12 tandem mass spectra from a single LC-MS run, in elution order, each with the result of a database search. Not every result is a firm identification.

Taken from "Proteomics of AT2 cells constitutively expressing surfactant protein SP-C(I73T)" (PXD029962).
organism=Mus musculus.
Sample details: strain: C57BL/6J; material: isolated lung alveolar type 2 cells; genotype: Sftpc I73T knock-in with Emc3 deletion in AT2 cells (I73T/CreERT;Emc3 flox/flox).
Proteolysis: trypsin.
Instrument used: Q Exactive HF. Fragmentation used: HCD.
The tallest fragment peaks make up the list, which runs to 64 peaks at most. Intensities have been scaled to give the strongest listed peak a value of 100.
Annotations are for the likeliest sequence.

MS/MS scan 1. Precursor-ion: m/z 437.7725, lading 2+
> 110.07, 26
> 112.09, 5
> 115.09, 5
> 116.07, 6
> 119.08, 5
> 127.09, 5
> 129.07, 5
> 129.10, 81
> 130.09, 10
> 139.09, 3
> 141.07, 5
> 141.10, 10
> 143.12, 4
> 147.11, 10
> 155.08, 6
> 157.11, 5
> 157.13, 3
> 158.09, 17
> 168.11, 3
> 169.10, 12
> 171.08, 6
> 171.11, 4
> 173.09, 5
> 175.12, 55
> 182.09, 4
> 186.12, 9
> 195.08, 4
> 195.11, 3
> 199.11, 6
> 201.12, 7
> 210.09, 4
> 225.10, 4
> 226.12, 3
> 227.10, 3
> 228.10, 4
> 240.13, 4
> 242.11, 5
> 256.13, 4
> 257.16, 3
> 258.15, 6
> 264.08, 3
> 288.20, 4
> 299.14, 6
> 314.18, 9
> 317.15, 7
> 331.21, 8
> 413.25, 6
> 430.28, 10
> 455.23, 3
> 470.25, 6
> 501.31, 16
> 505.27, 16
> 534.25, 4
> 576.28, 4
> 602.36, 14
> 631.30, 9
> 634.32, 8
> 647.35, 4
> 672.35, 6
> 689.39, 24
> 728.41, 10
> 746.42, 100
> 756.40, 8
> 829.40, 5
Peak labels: none made
Matches: not identified

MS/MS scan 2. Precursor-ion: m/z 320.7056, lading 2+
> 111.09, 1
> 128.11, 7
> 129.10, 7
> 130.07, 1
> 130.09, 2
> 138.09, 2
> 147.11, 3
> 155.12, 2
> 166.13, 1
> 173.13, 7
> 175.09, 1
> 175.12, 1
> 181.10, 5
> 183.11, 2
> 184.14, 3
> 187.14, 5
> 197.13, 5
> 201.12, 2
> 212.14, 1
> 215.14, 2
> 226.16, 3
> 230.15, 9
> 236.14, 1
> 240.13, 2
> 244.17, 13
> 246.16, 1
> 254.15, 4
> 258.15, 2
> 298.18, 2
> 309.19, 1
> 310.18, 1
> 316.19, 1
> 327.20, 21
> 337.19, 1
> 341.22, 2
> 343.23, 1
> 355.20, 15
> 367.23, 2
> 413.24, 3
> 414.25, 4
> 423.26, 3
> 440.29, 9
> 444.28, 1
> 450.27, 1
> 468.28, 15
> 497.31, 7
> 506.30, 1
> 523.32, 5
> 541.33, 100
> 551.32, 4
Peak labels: none made
Matches: no reliable match

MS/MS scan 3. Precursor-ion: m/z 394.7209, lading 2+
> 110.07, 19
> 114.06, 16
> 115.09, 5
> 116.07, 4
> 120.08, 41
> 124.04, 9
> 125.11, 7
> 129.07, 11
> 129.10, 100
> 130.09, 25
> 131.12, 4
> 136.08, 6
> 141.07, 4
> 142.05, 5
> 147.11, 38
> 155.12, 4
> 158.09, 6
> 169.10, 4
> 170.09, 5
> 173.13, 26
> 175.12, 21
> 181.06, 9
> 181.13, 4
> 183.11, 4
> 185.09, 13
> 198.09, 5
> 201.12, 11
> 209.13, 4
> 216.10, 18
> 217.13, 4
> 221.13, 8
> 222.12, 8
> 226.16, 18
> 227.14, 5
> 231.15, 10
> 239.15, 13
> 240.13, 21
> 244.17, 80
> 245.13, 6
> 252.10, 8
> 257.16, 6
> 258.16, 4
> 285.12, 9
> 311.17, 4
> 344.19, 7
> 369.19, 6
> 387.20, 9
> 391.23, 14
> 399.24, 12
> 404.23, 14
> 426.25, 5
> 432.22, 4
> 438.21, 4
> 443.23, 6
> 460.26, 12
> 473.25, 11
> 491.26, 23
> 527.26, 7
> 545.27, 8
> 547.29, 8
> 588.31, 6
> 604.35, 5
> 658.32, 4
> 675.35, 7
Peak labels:
  147.11 y1
  244.17 y2
  588.31 y5
  675.35 y6
  201.12 b2
  545.27 b5
  129.10 y1-H2O
  130.09 y1-NH3
  226.16 y2-H2O
  227.14 y2-NH3
  658.32 y6-NH3
  183.11 b2-H2O
  527.26 b5-H2O
  173.13 a2
Matches: {"LSALC(cam)PK": 0.55}

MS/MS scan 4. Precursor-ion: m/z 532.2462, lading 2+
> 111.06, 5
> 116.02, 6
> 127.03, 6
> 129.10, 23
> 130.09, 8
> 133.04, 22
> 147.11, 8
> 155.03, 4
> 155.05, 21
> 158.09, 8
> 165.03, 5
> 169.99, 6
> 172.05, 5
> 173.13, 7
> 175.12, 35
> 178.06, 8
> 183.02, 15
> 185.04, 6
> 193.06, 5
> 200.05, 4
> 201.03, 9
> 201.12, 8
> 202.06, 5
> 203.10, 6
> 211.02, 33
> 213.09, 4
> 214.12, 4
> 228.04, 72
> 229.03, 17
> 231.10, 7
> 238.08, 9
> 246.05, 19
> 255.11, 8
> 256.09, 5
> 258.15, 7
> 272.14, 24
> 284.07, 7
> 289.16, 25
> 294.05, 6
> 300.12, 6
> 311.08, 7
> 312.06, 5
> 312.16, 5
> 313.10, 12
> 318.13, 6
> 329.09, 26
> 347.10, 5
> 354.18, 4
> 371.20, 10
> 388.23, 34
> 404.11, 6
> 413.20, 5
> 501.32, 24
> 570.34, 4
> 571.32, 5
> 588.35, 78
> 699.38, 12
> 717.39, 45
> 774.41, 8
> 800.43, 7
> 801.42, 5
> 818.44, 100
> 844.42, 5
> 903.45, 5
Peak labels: none made
Matches: unknown

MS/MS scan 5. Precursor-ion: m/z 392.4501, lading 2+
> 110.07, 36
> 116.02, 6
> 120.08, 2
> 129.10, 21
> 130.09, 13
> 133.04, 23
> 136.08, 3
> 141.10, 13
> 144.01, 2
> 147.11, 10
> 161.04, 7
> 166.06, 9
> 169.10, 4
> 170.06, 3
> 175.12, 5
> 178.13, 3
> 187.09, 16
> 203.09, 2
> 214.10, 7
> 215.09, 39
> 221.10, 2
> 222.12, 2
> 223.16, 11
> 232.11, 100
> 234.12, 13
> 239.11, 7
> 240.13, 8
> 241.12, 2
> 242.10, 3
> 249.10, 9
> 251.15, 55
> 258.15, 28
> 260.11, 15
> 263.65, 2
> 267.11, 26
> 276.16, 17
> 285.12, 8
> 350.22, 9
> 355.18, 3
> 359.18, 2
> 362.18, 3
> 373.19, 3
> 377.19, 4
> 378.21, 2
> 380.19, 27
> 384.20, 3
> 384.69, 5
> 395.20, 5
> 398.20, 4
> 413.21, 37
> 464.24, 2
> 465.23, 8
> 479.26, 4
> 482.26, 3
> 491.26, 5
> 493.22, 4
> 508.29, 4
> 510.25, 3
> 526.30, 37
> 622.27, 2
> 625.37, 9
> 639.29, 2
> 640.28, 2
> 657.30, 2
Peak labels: none made
Matches: no peptide assigned

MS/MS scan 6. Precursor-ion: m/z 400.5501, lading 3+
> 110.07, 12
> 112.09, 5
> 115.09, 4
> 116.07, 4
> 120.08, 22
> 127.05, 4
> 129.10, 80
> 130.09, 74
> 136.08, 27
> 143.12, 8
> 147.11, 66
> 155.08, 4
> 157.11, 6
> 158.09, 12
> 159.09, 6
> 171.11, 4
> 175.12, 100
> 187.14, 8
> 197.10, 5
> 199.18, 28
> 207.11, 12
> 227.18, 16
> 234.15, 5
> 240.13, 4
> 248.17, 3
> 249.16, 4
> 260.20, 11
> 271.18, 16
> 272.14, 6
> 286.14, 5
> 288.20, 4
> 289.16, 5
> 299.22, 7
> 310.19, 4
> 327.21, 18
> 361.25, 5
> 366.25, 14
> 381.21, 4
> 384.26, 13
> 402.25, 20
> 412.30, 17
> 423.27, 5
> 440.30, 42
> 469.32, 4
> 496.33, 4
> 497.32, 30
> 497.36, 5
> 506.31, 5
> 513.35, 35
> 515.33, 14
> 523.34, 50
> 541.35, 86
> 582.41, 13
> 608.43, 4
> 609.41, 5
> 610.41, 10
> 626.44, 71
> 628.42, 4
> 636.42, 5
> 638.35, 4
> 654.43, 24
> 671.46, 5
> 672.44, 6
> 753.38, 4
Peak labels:
  147.11 y1
  234.15 y2
  381.21 y3
  638.35 y5
  753.38 y6
  171.11 b2
  129.10 y1-H2O
  130.09 y1-NH3
  143.12 a2
  120.08 imm. F
  136.08 imm. Y
Matches: {"VAYLDKEFSK": 0.75}

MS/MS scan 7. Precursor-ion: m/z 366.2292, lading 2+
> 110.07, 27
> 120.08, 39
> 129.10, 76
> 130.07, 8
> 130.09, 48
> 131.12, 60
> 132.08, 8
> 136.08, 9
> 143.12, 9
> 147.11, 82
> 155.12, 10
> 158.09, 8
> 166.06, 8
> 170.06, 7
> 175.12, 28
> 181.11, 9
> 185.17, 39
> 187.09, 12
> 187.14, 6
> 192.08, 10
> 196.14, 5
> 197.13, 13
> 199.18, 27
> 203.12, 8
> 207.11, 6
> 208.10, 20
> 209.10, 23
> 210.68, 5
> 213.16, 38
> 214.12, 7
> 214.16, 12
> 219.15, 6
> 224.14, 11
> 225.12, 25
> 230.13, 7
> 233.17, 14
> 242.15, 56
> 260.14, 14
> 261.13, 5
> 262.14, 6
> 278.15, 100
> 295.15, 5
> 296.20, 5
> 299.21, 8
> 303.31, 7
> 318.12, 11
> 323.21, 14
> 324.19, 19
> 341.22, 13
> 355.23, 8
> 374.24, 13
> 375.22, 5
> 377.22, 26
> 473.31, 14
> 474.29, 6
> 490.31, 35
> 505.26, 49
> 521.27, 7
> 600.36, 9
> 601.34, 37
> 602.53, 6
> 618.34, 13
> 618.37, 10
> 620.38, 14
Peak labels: none made
Matches: no reliable match

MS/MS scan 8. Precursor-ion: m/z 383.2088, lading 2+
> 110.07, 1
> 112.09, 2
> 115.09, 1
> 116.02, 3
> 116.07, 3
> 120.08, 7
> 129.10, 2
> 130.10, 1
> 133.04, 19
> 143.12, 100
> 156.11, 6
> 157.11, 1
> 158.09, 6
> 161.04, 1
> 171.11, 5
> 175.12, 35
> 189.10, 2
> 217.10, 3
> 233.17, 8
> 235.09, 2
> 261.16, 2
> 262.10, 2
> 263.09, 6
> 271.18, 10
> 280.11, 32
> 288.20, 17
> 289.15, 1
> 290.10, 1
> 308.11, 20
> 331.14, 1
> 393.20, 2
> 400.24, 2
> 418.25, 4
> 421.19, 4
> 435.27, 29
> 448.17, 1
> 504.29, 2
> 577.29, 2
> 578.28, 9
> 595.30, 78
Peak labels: none made
Matches: no confident match

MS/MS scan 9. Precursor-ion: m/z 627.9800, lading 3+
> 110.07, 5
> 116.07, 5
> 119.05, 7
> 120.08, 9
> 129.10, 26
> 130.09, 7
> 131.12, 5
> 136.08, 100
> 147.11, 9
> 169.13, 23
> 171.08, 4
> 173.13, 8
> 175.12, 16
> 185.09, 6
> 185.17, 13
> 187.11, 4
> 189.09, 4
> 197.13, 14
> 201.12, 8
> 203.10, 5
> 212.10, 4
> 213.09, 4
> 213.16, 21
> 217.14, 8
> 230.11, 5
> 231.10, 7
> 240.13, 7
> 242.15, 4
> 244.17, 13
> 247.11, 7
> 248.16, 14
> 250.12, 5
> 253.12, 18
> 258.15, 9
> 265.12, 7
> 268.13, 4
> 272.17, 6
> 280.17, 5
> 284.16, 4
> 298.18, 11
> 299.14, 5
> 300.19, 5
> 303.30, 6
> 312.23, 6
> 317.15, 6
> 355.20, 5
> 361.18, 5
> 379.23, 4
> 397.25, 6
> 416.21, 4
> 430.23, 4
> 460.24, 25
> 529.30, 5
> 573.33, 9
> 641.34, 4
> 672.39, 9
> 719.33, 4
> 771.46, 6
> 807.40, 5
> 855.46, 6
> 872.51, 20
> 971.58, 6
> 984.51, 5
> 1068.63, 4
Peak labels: none made
Matches: no confident match

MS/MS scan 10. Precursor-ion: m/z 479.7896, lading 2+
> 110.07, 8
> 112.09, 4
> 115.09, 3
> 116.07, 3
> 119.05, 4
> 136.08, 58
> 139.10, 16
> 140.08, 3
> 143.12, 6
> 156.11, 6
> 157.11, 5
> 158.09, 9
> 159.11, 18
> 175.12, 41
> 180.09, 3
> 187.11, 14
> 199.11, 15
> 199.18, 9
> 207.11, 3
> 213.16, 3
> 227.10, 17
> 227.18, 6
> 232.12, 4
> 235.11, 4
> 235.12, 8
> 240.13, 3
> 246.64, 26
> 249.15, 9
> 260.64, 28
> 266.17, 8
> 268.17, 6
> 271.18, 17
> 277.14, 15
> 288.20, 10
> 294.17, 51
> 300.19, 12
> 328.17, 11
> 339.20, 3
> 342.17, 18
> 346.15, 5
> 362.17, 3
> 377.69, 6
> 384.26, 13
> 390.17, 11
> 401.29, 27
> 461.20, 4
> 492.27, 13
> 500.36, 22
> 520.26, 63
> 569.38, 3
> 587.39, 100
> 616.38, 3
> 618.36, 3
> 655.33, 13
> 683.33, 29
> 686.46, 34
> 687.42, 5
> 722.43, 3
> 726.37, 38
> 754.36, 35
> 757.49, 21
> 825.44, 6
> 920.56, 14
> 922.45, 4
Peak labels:
  175.12 y1
  288.20 y2
  401.29 y3
  616.38 y5
  687.42 y6
  157.11 y1-H2O
  158.09 y1-NH3
  271.18 y2-NH3
  384.26 y3-NH3
  112.09 imm. R-NH3
Matches: {"GTLASQLLR": 0.75}
Another precursor seems to contribute: RHPEYAVSVLLR, charge 3, m/z 480.61; its peaks: b2 294.17, y4 500.36, b4 520.26, y5 587.39, b5 683.33, y6 686.46, b6 754.36, y7 757.49, y8 920.56

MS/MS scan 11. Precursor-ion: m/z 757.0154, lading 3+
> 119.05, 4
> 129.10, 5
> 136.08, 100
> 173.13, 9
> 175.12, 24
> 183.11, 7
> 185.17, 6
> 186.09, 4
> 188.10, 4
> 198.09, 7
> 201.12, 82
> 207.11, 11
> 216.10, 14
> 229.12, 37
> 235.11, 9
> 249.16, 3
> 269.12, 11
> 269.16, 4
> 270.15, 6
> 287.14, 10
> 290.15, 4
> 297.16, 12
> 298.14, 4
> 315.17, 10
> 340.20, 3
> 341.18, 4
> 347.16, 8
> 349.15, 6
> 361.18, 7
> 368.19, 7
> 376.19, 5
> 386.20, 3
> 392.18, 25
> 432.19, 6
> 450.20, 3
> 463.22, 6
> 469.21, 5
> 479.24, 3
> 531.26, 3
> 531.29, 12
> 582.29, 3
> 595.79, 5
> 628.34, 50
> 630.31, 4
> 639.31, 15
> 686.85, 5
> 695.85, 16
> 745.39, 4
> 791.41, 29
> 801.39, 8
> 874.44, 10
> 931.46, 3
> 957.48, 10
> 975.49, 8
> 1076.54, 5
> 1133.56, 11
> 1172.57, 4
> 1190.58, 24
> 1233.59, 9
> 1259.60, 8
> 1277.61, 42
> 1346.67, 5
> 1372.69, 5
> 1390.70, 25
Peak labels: none made
Matches: no reliable match

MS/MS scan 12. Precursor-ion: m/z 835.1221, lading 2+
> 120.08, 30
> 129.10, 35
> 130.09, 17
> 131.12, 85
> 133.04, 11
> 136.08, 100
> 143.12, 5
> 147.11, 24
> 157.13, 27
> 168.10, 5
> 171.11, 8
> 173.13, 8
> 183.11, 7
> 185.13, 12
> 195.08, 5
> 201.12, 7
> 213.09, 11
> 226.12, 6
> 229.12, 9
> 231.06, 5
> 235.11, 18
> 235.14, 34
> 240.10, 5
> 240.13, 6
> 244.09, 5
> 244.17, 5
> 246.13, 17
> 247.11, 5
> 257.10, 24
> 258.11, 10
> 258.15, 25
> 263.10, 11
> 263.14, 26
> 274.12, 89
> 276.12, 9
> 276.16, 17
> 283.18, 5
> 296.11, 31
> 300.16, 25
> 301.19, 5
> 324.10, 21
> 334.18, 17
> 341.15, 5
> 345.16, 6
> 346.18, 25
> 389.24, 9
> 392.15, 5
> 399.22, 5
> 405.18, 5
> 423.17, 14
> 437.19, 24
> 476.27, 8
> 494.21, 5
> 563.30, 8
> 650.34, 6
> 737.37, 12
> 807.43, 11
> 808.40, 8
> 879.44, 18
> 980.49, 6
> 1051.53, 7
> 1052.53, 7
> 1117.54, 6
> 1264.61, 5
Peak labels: none made
Matches: unidentified